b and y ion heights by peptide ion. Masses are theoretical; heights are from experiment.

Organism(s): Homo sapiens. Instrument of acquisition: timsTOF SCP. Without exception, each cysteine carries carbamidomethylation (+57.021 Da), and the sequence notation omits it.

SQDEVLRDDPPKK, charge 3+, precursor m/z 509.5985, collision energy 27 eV
```
mz=656.349 int=1000 <y11++>
mz=559.236 int=756 <b5>
mz=414.714 int=740 <b7++>
mz=534.314 int=634 <y9++>
mz=584.340 int=626 <y5>
mz=372.261 int=557 <y3>
mz=216.098 int=519 <b2>
mz=469.313 int=198 <y4>
```

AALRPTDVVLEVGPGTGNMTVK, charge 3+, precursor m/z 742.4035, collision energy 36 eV
```
mz=452.731 int=1000 <y9++>
mz=583.332 int=699 <b11++>
mz=481.242 int=693 <y10++>
mz=824.462 int=569 <b8>
mz=904.456 int=549 <y9>
mz=462.269 int=425 <b9++>
mz=649.334 int=340 <y6>
mz=907.472 int=307 <y18++>
mz=961.477 int=137 <y10>
mz=1060.546 int=137 <y11>
```

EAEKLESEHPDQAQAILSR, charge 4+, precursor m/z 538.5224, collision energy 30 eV
```
mz=488.319 int=1000 <y4>
mz=633.286 int=876 <b11++>
mz=375.235 int=864 <y3>
mz=330.130 int=716 <b3>
mz=458.225 int=692 <b4>
mz=527.246 int=645 <b9++>
mz=732.834 int=592 <b13++>
mz=697.315 int=556 <b12++>
mz=758.452 int=468 <y7>
mz=1053.485 int=461 <b9>
mz=244.663 int=432 <y4++>
mz=262.151 int=432 <y2>
mz=571.309 int=402 <b5>
mz=687.415 int=343 <y6>
mz=559.356 int=308 <y5>
```

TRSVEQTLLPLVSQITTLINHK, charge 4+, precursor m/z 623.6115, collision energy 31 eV
```
mz=401.706 int=1000 <b7++>
mz=732.433 int=973 <y13++>
mz=627.364 int=964 <y11++>
mz=683.906 int=964 <y12++>
mz=1028.573 int=929 <b9>
mz=511.299 int=893 <y4>
mz=725.430 int=794 <y6>
mz=915.489 int=794 <b8>
mz=573.299 int=786 <b5>
mz=413.743 int=741 <y7++>
mz=284.172 int=723 <y2>
mz=701.358 int=706 <b6>
mz=939.562 int=706 <y8>
mz=351.182 int=669 <b6++>
mz=444.257 int=643 <b4>
mz=826.478 int=527 <y7>
mz=1067.621 int=402 <y9>
mz=1154.653 int=375 <y10>
mz=802.405 int=322 <b7>
mz=199.611 int=80 <y3++>
```

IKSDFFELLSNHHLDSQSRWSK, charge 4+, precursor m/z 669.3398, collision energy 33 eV
```
mz=904.464 int=1000 <y15++>
mz=980.509 int=974 <b8>
mz=878.448 int=932 <y7>
mz=444.245 int=829 <b4>
mz=993.475 int=778 <y8>
mz=747.863 int=744 <y12++>
mz=791.379 int=718 <y13++>
mz=1042.519 int=684 <y17++>
mz=847.922 int=649 <y14++>
mz=591.314 int=539 <b5>
mz=622.313 int=530 <y10++>
mz=663.357 int=479 <y5>
mz=738.382 int=402 <b6>
mz=867.425 int=325 <b7>
mz=439.728 int=239 <y7++>
```

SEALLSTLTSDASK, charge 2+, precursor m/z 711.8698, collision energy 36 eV
```
mz=401.203 int=1000 <b4>
mz=288.119 int=783 <b3>
mz=608.289 int=708 <y6>
mz=305.182 int=670 <y3>
mz=822.420 int=660 <y8>
mz=909.452 int=538 <y9>
mz=1022.536 int=490 <y10>
```

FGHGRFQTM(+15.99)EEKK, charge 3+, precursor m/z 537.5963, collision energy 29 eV
```
mz=606.806 int=1000 <y9++>
mz=415.706 int=827 <b7++>
mz=635.316 int=807 <y10++>
mz=732.838 int=807 <b12++>
mz=539.748 int=760 <b9++>
mz=404.250 int=707 <y3>
mz=732.357 int=687 <y12++>
mz=604.269 int=653 <b10++>
mz=781.376 int=653 <y6>
mz=351.677 int=633 <b6++>
mz=275.208 int=480 <y2>
mz=680.328 int=473 <y5>
mz=533.293 int=447 <y4>
mz=703.846 int=447 <y11++>
mz=342.156 int=400 <b3>
```

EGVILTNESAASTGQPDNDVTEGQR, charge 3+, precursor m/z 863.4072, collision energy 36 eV
```
mz=565.757 int=1000 <y10++>
mz=590.289 int=919 <y5>
mz=787.856 int=745 <y15++>
mz=512.308 int=678 <b5>
mz=489.242 int=665 <y4>
mz=629.787 int=604 <y11++>
mz=1172.579 int=584 <b12>
mz=1130.507 int=564 <y10>
```

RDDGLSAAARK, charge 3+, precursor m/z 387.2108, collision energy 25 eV
```
mz=445.288 int=1000 <y4>
mz=444.184 int=714 <b4>
mz=516.325 int=652 <y5>
mz=603.357 int=439 <y6>
mz=303.214 int=399 <y2>
mz=374.251 int=381 <y3>
mz=557.268 int=282 <b5>
mz=387.162 int=249 <b3>
mz=644.300 int=183 <b6>
mz=387.235 int=132 <y8++>
mz=786.374 int=37 <b8>
mz=502.262 int=33 <y10++>
```

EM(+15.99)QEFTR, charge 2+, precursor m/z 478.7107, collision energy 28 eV
```
mz=552.278 int=1000 <y4>
mz=423.235 int=773 <y3>
mz=680.336 int=434 <y5>
mz=405.144 int=381 <b3>
mz=277.085 int=339 <b2>
mz=276.167 int=269 <y2>
mz=827.372 int=255 <y6>
```